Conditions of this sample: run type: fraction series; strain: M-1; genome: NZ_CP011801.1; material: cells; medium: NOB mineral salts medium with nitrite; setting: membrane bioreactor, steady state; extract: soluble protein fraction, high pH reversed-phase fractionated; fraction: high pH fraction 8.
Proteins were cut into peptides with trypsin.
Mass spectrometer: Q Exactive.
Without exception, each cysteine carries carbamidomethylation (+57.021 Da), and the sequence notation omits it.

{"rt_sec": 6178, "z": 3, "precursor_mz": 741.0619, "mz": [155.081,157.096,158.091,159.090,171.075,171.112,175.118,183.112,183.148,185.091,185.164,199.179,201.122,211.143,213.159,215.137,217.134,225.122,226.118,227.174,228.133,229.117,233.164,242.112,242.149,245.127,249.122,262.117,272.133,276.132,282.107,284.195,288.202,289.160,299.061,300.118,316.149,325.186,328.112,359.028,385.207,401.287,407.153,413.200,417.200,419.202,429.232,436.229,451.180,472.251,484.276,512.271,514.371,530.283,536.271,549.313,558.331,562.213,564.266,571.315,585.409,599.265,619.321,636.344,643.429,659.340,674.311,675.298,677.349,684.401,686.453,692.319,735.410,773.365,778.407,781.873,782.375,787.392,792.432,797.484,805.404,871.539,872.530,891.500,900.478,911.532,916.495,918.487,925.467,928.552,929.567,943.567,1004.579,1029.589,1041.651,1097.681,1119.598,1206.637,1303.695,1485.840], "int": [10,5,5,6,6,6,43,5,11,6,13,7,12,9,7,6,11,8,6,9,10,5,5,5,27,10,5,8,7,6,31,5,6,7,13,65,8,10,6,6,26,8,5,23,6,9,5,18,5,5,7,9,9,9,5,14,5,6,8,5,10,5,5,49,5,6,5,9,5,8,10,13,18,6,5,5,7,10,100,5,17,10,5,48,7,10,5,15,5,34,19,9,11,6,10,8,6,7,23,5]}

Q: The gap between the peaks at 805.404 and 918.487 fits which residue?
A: Gap: 113.083 | Match: leucine or isoleucine (L/I) | Residue mass: 113.084

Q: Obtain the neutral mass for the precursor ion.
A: By the relation M = (m/z − 1.00728) × 3, M is 2220.164 Da.

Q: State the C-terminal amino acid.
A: Arginine [R].

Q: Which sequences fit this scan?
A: IQFTSDLLPSDIVGVSIFNR
Assignment confidence: very strong
Runners-up: nothing close

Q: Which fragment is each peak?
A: VG internal at 157.096, y(1)-NH3 at 158.091, y(1) at 175.118, SI-H2O internal at 183.112, LP-CO internal at 183.148, PS internal at 185.091, IV-CO internal at 185.164, LL-CO internal at 199.179, SI internal at 201.122, LP internal at 211.143, IV internal at 213.159, b(2)-NH3 at 225.122, LL internal at 227.174, DL internal at 229.117, b(2) at 242.149, FT internal at 249.122, FN internal at 262.117, y(2)-NH3 at 272.133, QF internal at 276.132, PSD-H2O internal at 282.107, y(2) at 289.160, PSD internal at 300.118, SDL internal at 316.149, DIVG internal at 385.207, LPSD internal at 413.200, y(3)-NH3 at 419.202, SDLL internal at 429.232, y(3) at 436.229, FTSD internal at 451.180, b(4)-H2O at 472.251, PSDIV internal at 512.271, y(4) at 549.313, y(5)-NH3 at 619.321, y(5) at 636.344, b(6)-H2O at 674.311, b(6)-NH3 at 675.298, b(6) at 692.319, y(6) at 735.410, b(7)-H2O at 787.392, y(7) at 792.432, b(7) at 805.404, y(8) at 891.500, b(8)-H2O at 900.478, b(8) at 918.487, y(9) at 1004.579, y(10) at 1119.598, y(11) at 1206.637, y(12) at 1303.695

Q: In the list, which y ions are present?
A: y1, y2, y3, y4, y5, y6, y7, y8, y9, y10, y11 and y12.